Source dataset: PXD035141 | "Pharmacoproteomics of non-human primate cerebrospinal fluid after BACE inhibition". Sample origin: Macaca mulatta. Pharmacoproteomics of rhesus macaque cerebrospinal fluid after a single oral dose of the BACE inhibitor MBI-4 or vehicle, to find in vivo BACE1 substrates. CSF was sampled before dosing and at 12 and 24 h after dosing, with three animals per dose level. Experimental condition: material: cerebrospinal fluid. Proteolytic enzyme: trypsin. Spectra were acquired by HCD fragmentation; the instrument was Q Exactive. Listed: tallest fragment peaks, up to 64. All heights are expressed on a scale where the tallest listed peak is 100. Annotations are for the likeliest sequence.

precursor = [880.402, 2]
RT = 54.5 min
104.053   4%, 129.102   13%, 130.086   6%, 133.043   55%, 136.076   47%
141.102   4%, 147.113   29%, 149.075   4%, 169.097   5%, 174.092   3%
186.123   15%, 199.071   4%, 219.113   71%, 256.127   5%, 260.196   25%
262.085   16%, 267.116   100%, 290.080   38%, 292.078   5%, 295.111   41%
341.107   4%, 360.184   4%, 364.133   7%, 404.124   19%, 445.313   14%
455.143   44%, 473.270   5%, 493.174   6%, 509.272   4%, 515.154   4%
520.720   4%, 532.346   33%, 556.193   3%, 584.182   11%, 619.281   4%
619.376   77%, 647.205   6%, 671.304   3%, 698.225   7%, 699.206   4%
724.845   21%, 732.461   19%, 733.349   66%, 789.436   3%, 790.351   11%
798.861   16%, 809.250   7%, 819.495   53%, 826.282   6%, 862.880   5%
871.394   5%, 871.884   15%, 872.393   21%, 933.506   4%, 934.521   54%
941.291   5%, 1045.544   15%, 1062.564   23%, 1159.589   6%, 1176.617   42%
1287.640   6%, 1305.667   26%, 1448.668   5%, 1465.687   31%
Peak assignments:
m/z 104.053: Imm-M
m/z 129.102: y1-H2O
m/z 130.086: y1-NH3
m/z 133.043: Imm-C(cam)
m/z 136.076: Imm-Y
m/z 147.113: y1
m/z 260.196: y2
m/z 262.085: internal-C[Carbamidomethyl]E-CO
m/z 267.116: a2
m/z 290.080: internal-C[Carbamidomethyl]E
m/z 292.078: internal-MC[Carbamidomethyl]
m/z 295.111: b2
m/z 360.184: internal-SSK[Carbamidomethyl]
m/z 404.124: internal-C[Carbamidomethyl]EN
m/z 445.313: y3
m/z 455.143: b3
m/z 473.270: internal-ISSK[Carbamidomethyl]
m/z 532.346: y4
m/z 584.182: b4
m/z 619.376: y5
m/z 698.225: b5
m/z 724.845: y12-NH3^2
m/z 732.461: y6
m/z 733.349: y12^2
m/z 790.351: y13-NH3^2
m/z 798.861: y13^2
m/z 809.250: b6-NH3
m/z 819.495: y7
m/z 826.282: b6
m/z 871.394: parent-H2O^2
m/z 871.884: parent-NH3^2
m/z 872.393: parent-NH3^2 M+1
m/z 934.521: y8
m/z 1045.544: y9-NH3
m/z 1062.564: y9
m/z 1159.589: y10-NH3
m/z 1176.617: y10
m/z 1287.640: y11-H2O
m/z 1305.667: y11
m/z 1448.668: y12-NH3
m/z 1465.687: y12
Best hit: YMC[Carbamidomethyl]ENQDSISSK[Carbamidomethyl]LK (fairly confident)
Chemical formula: C72H118N20O27S2
Monoisotopic mass: 1758.7917 Da
Explained intensity: 85%
Bond coverage: 13 of 13
Measured neutral mass: 1758.789 Da
Order taken from the database: none